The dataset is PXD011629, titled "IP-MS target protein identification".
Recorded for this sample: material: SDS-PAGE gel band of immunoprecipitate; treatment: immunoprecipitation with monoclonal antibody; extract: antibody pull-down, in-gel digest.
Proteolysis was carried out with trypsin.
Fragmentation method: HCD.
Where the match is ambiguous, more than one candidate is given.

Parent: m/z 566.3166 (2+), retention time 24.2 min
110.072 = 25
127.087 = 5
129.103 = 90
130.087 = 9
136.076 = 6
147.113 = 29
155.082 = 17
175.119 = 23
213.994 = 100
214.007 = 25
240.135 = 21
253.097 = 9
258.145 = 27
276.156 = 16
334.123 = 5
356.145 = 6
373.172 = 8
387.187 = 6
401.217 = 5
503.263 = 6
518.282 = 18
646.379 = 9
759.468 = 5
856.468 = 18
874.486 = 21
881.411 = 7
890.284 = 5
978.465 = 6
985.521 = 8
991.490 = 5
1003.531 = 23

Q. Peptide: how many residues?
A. It has 9 residues.

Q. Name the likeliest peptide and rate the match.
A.
#1 KEDIKLEEK | 99%

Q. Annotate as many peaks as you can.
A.
ion	m/z
y1-H2O	129.103
y1	147.113
b2	258.145
y8	1003.531
y7	874.486
b2-H2O	240.135
y4	518.282
y2	276.156
y1-NH3	130.087
y5	646.379
b8	985.521
b3	373.172
b3-NH3	356.145
y3-H2O	387.187
y6	759.468